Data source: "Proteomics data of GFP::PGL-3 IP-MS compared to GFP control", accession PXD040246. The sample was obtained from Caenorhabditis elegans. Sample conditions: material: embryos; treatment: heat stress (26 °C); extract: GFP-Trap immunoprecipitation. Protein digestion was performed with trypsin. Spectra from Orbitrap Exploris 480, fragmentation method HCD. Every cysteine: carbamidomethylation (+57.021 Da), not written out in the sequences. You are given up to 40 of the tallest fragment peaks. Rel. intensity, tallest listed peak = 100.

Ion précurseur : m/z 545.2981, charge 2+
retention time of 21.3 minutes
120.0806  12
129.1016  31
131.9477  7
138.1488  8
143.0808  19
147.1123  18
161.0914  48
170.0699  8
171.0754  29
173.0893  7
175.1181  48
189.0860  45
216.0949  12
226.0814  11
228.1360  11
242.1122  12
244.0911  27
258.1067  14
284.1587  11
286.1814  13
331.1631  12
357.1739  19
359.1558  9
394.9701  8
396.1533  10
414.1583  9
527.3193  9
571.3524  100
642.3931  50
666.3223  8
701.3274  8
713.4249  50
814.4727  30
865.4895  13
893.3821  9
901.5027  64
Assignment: TSSTAAPSLVR [99%]
Modified residues: none; Chemical formula: C45H80N14O17; Mass error: -0.9 ppm; Bonds covered: 6 of 10; Source protein: Protein kinase domain-containing protein (madd-3, A0A3B1DR12); Organism: Caenorhabditis elegans; Order not fixed by the main ion series: T1-S2, P7-V10
Assignments: int. AA (143.08); a2 (161.09); b2-18 (171.08); int. TA (173.09); y1 (175.12); b2 (189.09); b3-18 (258.11); y5(2+) (286.18); b4-18 (359.16); y5 (571.35); y6 (642.39); y7 (713.42); y8 (814.47); y9 (901.50)